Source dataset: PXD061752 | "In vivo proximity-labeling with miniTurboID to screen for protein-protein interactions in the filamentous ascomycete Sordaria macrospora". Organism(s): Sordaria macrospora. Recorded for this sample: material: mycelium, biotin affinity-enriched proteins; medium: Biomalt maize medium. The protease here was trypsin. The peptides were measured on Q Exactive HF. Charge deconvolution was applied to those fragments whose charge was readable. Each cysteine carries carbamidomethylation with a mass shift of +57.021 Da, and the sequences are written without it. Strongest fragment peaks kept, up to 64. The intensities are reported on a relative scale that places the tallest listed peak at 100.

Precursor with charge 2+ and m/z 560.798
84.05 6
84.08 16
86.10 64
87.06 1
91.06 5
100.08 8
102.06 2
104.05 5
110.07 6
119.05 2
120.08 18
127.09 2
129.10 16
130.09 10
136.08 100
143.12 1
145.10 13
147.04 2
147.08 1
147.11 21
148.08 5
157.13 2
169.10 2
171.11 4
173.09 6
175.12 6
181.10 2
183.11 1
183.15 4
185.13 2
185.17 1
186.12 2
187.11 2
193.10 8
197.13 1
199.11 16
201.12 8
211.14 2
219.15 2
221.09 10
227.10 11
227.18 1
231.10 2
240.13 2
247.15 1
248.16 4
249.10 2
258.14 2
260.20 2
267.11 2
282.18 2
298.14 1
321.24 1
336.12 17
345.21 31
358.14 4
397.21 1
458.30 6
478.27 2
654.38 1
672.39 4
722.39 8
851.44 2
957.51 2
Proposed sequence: YGDLS[Formyl]VLPTK (probable, 90%)
Elemental formula: C51H81N11O17
Calculated mass: 1119.5812 Da
Cleavages seen: 8 of 9
Protein match: Pyruvate carboxylase (SMACR_05967, A0A8S8ZUM7)
Protein's organism: Sordaria macrospora
Residues whose order the peaks leave open: S5-V6
What each peak is: y(1) 147.11; y(2) 248.16; y(3) 345.21; y(4) 458.30; y(6) 672.39; y(9) 957.51; b(2) 221.09; b(3) 336.12; y(1)-H2O 129.10; y(1)-NH3 130.09; y(6)-H2O 654.38; a(2) 193.10; internal-PT-CO 171.11; internal-PT-H2O 181.10; internal-LP-CO 183.15; internal-PT 199.11; internal-LP 211.14; imm K-NH3 84.08; imm L/I 86.10; imm Y 136.08